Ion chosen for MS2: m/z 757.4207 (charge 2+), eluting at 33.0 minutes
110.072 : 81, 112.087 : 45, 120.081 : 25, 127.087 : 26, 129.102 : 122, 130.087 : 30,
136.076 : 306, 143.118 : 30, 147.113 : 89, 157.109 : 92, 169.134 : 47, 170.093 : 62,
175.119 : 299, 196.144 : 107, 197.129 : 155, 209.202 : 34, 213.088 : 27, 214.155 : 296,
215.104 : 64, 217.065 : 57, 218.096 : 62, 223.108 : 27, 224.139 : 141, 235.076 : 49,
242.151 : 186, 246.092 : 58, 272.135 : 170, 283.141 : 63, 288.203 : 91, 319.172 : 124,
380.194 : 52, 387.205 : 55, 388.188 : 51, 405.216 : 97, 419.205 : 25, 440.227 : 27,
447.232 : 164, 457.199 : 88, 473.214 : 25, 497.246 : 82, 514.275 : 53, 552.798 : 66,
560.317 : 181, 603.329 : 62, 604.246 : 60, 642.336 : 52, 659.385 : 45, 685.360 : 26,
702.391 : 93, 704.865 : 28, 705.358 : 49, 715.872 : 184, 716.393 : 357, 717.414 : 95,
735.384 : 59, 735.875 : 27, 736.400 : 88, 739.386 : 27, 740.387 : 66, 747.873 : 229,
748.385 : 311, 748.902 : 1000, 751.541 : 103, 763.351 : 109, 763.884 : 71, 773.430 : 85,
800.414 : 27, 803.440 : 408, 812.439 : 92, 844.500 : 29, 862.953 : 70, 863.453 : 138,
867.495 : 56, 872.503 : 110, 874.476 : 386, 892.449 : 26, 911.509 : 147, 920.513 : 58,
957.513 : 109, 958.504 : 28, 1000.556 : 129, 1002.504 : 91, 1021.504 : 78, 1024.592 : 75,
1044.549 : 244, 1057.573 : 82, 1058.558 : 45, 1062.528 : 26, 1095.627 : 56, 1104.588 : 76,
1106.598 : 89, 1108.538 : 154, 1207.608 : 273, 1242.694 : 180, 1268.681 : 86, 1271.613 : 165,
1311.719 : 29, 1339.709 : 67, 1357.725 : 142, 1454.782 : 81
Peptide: RDFAIVAVQGPNAR
Reliability: 99%
Modified residues: none
Elemental formula: C66H108N22O19
Mass error: +7.1 ppm
Share of listed intensity explained: 31%
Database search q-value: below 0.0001
Observed mass: 1512.827 Da
Residues whose order the peaks leave open: P11-N12
Assignments: R-NH3 immonium at 112.09; F immonium at 120.08; y1-H2O+ at 157.11; y1+ at 175.12; b2+ at 272.14; int QGP at 283.14; b3+ at 419.21; y4-NH3+ at 440.23; b4-NH3+ at 473.21; y5-NH3+ at 497.25; y5+ at 514.28; b5+ at 603.33; y6+ at 642.34; b6-NH3+ at 685.36; b6+ at 702.39; prec-NH3++ at 748.90; b7+ at 773.43; y8+ at 812.44; a8+ at 844.50; b8+ at 872.50; y9+ at 911.51; b9+ at 1000.56; y10+ at 1024.59; b10+ at 1057.57; y11+ at 1095.63; y12+ at 1242.69; b12+ at 1268.68; a13+ at 1311.72; b13+ at 1339.71; y13+ at 1357.73

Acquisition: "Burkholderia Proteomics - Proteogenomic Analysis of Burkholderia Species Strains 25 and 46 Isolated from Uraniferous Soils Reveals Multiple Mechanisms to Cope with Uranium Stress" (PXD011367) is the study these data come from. The sample material stems from Burkholderia sp. H5.7(2011). The sample: strain: SRS-46; genome: SAMN08567954; material: cells; treatment: untreated (no uranium); dose: 0 µM uranium; time: 1 day; medium: 4 M medium with 0.04% yeast extract. Digestion: trypsin. Measurements were performed with Q Exactive as the instrument.